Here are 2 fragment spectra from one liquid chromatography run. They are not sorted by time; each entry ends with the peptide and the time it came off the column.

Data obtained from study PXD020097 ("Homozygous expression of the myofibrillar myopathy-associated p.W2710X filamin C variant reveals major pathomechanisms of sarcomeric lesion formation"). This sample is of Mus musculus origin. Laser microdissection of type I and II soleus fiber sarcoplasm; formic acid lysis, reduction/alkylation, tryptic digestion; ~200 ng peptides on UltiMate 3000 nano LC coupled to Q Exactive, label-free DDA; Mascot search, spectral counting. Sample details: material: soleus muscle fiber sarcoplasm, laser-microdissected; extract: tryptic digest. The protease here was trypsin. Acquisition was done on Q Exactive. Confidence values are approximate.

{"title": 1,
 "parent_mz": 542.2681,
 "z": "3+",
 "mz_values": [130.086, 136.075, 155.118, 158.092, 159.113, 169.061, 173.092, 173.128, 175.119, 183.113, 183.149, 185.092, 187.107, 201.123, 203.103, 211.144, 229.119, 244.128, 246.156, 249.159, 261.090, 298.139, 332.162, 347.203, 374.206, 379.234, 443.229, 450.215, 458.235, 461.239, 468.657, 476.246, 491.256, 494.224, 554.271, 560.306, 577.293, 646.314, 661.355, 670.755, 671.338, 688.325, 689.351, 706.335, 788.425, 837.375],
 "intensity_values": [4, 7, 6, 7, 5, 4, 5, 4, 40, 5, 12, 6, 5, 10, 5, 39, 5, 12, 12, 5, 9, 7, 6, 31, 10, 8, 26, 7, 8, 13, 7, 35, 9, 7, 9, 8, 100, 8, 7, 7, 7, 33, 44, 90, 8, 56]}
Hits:
* PLYSVEVMETETAR (prob. 99%)
Peak labels:
y1+ 175.119
y2+ 246.156
y3+ 347.203
y4+ 476.246
y5+ 577.293
y6+ 706.335
y7+ 837.375
b2+ 211.144
b3+ 374.206
b4+ 461.239
b5+ 560.306
b6+ 689.351
y1-NH3+ 158.092
y4-H2O+ 458.235
y6-H2O+ 688.325
b4-H2O+ 443.229
b6-H2O+ 671.338
a2+ 183.149
a6+ 661.355
int SV-CO 159.113
int TA 173.092
int SV 187.107
int VE-CO 201.123
int VE 229.119
int ME 261.090
Imm-Y 136.075
Recorded at 61.7 min

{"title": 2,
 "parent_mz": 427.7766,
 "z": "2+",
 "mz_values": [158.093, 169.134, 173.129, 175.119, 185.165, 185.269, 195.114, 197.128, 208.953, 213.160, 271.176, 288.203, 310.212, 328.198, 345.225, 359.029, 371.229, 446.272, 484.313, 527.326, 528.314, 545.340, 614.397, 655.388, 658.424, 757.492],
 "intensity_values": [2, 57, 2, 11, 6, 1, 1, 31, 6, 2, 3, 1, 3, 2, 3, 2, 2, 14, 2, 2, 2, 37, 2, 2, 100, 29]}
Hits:
* PVIVTGLR (prob. 99%)
Peak labels:
y1+ 175.119
y2+ 288.203
y3+ 345.225
y4+ 446.272
y5+ 545.340
y6+ 658.424
y7+ 757.492
b2+ 197.128
b3+ 310.212
y1-NH3+ 158.093
y2-NH3+ 271.176
y3-NH3+ 328.198
y5-H2O+ 527.326
y5-NH3+ 528.314
a2+ 169.134
int VI-CO 185.165
int VI 213.160
int IVTG 371.229
Recorded at 45.4 min